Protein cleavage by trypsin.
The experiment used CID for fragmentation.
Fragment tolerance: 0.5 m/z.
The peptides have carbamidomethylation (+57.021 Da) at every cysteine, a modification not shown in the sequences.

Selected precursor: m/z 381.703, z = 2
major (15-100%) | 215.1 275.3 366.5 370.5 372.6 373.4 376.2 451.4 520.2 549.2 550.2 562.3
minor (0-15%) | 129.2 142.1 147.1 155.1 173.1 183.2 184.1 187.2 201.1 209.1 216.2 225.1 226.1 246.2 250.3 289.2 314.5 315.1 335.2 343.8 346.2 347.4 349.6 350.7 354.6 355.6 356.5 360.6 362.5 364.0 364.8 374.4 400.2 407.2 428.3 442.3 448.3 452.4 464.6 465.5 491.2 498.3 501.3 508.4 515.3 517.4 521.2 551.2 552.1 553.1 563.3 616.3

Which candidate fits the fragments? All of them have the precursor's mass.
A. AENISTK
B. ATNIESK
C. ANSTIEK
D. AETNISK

The answer is A, AENISTK.

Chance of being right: 99%
Assignments: 147.1 -> y1, 335.2 -> y3, 448.3 -> y4, 562.3 -> y5, 201.1 -> b2, 315.1 -> b3, 428.3 -> b4, 515.3 -> b5, 616.3 -> b6, 498.3 -> b5-NH3, 173.1 -> a2, 372.6 -> p-H2O^2, 563.3 -> y5 M+1